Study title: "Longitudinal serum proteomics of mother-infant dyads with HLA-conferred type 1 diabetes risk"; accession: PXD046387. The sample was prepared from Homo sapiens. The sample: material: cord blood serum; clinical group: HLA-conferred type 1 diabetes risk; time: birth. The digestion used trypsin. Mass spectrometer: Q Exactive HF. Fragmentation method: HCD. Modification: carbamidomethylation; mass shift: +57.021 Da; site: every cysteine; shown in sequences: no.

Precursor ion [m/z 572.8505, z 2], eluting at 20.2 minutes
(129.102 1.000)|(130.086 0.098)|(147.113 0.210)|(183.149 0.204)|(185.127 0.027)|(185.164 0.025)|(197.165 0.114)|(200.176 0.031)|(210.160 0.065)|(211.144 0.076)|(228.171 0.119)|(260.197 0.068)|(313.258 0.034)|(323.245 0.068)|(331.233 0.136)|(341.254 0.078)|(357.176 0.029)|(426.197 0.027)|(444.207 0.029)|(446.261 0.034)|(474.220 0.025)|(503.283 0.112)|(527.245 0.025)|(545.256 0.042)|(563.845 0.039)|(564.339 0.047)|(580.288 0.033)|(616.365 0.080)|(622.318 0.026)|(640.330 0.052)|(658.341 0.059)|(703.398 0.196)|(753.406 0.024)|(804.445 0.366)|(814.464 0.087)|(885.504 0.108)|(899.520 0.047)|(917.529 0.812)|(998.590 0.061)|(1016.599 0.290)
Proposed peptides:
1) KVLTSLGDAIK 99%
PTMs: none; Formula: C51H93N13O16; Calculated monoisotopic mass: 1143.6863 Da; Mass error: +0.1 ppm; Intensity explained: 86%; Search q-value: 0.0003; Protein: Hemoglobin subunit gamma-2 (HBG2, P69892); Position in protein: 67-77; Neutral mass: 1143.686 Da
Marked peaks:
147.113: y1
260.197: y2
331.233: y3
446.261: y4
503.283: y5
616.365: y6
703.398: y7
804.445: y8
917.529: y9
1016.599: y10
228.171: b2
341.254: b3
814.464: b8
885.504: b9
998.590: b10
129.102: y1-H2O
130.086: y1-NH3
899.520: y9-H2O
210.160: b2-H2O
211.144: b2-NH3
323.245: b3-H2O
200.176: a2
313.258: a3
563.845: precursor-H2O++
564.339: precursor-NH3++
185.127: internal AI
357.176: internal LGDA